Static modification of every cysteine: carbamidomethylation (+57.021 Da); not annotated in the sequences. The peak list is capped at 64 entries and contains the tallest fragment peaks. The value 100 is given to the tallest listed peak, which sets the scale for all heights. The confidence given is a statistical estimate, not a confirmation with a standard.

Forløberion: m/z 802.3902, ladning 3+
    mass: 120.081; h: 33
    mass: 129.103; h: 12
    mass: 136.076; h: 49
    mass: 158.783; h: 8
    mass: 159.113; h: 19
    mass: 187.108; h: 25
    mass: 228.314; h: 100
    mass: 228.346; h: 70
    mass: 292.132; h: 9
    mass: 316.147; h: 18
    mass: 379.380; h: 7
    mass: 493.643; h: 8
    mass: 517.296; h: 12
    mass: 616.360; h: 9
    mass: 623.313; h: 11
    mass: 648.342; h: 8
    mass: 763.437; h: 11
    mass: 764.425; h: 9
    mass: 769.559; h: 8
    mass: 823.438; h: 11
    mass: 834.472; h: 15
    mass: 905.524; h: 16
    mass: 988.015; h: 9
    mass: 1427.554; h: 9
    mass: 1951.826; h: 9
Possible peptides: {"AAYQDWQQYFAQAAFVGLAEK": 0.90}
PTMs: none
Calculated monoisotopic mass: 2404.1488 Da
Error: -0.0 ppm
Backbone bonds with an ion: 5 of 20
Order not shown by the fragments: A1-Q12, G17-K21
What each peak is: Y immonium 136.076; F immonium 120.081; y9 905.524; y8 834.472; y1-H2O 129.103; y5 517.296; y7 763.437; y6 616.360

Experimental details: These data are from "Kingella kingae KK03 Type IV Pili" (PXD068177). The sample under study is from Kingella kingae PYKK081. Sample details: strain: KK03; genotype: wild type; material: purified type IV pili; medium: chocolate agar. The peptides come from proteins digested with trypsin. Instrument for these spectra: Orbitrap Exploris 480.